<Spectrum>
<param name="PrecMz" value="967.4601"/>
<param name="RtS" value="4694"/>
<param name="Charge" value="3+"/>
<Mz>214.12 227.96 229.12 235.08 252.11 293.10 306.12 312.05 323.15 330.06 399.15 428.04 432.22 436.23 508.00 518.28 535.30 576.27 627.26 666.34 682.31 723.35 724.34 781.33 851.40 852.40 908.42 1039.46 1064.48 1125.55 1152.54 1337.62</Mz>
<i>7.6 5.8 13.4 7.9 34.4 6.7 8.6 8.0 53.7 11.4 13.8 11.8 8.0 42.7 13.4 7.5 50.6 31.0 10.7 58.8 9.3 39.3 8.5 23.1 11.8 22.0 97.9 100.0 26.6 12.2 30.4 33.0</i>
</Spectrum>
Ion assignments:
y4 432.22
y6 576.27
y7 723.35
y9 851.40
y10 908.42
y11 1039.46
y12 1152.54
y14 1337.62
b2 252.11
b3 323.15
b4 436.23
b5 535.30
b6 666.34
b10 1064.48
b13++ 682.31
b2-NH3 235.08
b3-NH3 306.12
b5-NH3 518.28
b14-NH3++ 724.34
VN internal 214.12
DL internal 229.12
PDAD internal 399.15
PDADLD internal 627.26
Call: NHAIVMPDADLDATVNAIMGGAFGSAGER
ID confidence: 99%
Calculated monoisotopic mass: 2899.3593 Da
Error: -0.3 ppm
Explained intensity: 86%
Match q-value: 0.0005
Measured neutral mass: 2899.358 Da
Stretches of unproven order: N1-H2, P7-D10, L11-A13, T14-V15, N16-A17, G21-A22, G24-S25, A26-R29

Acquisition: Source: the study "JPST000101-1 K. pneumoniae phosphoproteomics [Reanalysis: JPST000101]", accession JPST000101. The origin of the sample is Klebsiella pneumoniae. Conditions of this sample: extract: phosphopeptide enrichment. The protein sample was treated with trypsin for digestion. The spectra were recorded on TripleTOF 5600.